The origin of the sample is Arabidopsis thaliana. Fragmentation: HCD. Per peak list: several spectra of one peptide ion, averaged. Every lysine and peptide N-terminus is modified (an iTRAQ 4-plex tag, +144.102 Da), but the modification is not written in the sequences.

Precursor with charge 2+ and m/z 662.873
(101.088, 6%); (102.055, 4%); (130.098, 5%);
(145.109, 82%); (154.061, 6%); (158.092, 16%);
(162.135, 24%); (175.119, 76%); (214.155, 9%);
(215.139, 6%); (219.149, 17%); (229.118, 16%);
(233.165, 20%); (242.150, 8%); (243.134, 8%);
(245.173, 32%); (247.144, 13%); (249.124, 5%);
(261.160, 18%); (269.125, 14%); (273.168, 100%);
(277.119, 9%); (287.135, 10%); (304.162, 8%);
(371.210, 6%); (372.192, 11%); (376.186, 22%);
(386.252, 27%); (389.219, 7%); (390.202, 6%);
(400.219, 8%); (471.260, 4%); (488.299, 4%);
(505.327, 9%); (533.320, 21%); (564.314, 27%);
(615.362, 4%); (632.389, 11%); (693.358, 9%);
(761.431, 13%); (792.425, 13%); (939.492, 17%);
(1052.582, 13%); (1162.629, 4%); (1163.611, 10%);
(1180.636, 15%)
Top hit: QIFVEFLER - firm
Modifications: only the fixed ones
Elemental formula: C60[13C]3H97N14[15N]O16
Monoisotopic mass: 1323.7309 Da
Explained intensity: 84%
Protein: Magnesium-protoporphyrin IX monomethyl ester [oxidative] cyclase, chloroplastic (CRD1, Q9M591)
Protein's organism: Arabidopsis thaliana
Residues whose order the peaks leave open: F6-L7
Explained peaks: y1 at 175.119 | y2 at 304.162 | y4 at 564.314 | y5 at 693.358 | y6 at 792.425 | y7 at 939.492 | y8 at 1052.582 | b1 at 273.168 | b2 at 386.252 | b3 at 533.320 | b4 at 632.389 | b5 at 761.431 | y1-NH3 at 158.092 | y2-NH3 at 287.135 | y3-NH3 at 400.219 | b4-NH3 at 615.362 | a1 at 245.173 | a3 at 505.327 | internal LE-CO at 215.139 | internal FV-CO at 219.149 | internal VE at 229.118 | internal IF-CO at 233.165 | internal LE at 243.134 | internal FV at 247.144 | internal EF-CO at 249.124 | internal IF at 261.160 | internal EF at 277.119 | internal EFL-H2O at 372.192 | internal FVE at 376.186 | internal EFL at 390.202 | Imm-E at 102.055 | tag ion at 145.109